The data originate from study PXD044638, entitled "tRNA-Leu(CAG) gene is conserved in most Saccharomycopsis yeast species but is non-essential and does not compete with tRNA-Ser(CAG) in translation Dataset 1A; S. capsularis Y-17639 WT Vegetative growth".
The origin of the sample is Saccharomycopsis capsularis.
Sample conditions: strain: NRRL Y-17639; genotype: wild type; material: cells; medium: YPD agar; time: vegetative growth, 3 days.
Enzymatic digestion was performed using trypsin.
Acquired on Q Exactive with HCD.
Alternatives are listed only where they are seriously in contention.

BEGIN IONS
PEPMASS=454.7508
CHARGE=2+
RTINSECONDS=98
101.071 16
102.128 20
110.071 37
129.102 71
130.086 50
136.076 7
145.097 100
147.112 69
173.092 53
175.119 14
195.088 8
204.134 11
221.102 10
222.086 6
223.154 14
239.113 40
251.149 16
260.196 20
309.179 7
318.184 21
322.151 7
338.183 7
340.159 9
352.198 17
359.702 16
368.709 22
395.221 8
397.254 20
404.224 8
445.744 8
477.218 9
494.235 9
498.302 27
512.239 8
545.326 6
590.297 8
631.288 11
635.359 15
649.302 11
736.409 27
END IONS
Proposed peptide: TATHTHIK
Confidence: almost certain
Modifications: none
Bonds covered: 7 of 7
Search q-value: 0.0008
Protein match: RuvB-like helicase (DASC09_033060, A0AAV5QMP4)
Assigned peaks: 145.097 is a(2), 129.102 is y(1)-H2O, 147.112 is y(1), 173.092 is b(2), 130.086 is y(1)-NH3, 239.113 is int. TH, 110.071 is Imm-H, 736.409 is y(6), 498.302 is y(4), 368.709 is y(6)^2, 318.184 is y(5)^2, 397.254 is y(3), 260.196 is y(2), 352.198 is int. THI, 359.702 is y(6)-H2O^2, 251.149 is int. HI, 635.359 is y(5), 223.154 is int. HI-CO, 631.288 is b(6)-H2O, 649.302 is b(6), 221.102 is int. TH-H2O, 477.218 is int. THTH, 340.159 is int. THT, 494.235 is b(5)-H2O, 445.744 is prec-H2O^2, 512.239 is b(5), 395.221 is y(7)-H2O^2, 404.224 is y(7)^2, 322.151 is int. THT-H2O, 309.179 is y(5)-H2O^2